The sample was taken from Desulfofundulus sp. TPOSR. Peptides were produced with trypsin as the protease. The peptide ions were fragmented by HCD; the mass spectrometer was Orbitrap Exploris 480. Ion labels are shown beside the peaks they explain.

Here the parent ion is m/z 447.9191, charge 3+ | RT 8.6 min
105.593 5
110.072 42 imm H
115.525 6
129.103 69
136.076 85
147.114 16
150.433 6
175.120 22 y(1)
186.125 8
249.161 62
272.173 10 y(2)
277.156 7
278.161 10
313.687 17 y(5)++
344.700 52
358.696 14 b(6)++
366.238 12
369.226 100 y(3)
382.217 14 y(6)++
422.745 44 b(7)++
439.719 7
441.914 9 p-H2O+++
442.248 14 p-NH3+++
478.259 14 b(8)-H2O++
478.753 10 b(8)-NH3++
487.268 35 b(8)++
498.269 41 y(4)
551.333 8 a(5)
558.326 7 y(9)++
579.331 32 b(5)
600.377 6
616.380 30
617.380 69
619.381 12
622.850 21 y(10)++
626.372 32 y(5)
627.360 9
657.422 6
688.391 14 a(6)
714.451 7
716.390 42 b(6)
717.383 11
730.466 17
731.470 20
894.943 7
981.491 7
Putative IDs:
  PERPVHKEPPR, 99%
Formula: C59H96N20O16 | Theoretical neutral mass: 1340.7313 Da | Explained intensity: 50% | Bonds covered: 8 of 10 | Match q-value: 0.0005 | Precursor neutral mass: 1340.735 Da | Cleavage: one end was not made by the enzyme